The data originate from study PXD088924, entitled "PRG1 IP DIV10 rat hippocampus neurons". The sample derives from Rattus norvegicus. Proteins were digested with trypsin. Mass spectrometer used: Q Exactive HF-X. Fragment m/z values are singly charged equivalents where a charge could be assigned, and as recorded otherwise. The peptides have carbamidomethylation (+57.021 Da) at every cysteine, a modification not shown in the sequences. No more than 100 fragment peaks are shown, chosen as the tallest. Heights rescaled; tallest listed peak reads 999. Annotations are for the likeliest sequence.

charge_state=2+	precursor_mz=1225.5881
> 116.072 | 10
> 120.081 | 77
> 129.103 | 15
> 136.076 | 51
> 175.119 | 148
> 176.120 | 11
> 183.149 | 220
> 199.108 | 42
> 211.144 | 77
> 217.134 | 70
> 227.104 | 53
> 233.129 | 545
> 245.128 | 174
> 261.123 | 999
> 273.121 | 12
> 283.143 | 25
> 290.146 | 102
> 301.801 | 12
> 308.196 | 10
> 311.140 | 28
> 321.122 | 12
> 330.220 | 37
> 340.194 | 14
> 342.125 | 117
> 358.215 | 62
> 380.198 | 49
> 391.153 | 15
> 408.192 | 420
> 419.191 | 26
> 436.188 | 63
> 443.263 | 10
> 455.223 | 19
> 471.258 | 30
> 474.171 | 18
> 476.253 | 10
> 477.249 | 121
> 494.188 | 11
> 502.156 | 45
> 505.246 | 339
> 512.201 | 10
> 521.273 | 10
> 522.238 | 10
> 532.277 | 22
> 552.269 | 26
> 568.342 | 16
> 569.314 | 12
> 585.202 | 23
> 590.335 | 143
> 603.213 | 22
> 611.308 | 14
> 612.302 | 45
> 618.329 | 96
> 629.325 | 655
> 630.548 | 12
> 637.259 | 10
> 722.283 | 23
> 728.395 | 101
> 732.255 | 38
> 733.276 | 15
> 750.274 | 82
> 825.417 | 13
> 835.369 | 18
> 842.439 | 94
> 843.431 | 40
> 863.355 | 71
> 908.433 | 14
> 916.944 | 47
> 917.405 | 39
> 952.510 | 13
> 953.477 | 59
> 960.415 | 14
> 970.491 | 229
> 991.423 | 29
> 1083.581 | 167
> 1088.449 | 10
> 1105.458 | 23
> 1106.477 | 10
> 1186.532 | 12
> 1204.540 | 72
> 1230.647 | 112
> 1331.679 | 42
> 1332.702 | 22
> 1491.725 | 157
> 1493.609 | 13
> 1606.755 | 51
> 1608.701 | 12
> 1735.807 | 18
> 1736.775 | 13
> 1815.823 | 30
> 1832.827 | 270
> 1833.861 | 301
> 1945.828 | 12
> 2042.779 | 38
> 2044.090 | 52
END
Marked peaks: 120.081: imm. F, 136.076: imm. Y, 175.119: y1, 183.149: PI-28 internal, 199.108: PE-28 internal, 211.144: PI internal, 217.134: FP-28 internal, 227.104: PE internal, 233.129: a2, 245.128: FP internal, 261.123: b2, 273.121: y2-17, 283.143: YF-28 internal, 290.146: y2, 308.196: PIP internal, 311.140: YF internal, 358.215: FPI internal, 380.198: a3, 408.192: b3, 419.191: y3, 477.249: a4, 505.246: b4, 521.273: YFPI internal, 522.238: CTFI internal, 532.277: y4, 552.269: PIPED internal, 590.335: a5, 612.302: y5-17, 618.329: b5, 629.325: y5, 728.395: y6, 750.274: PEDCTF internal, 825.417: y7-17, 842.439: y7, 953.477: y8-17, 970.491: y8, 1083.581: y9, 1230.647: y10, 1491.725: y12, 1606.755: y13, 1735.807: y14, 1815.823: y15-17
Interpretation: PYFPIPEDCTFIQNVPLEDR [99%]
Calculated mass: 2449.1624 Da; Mass error: -0.3 ppm; Share of listed intensity explained: 76%; Bond coverage: 17 of 19; From protein: Heterogeneous nuclear ribonucleoprotein U (Hnrnpu, Q6IMY8); Position in protein: 439-458; Protein's organism: Rattus norvegicus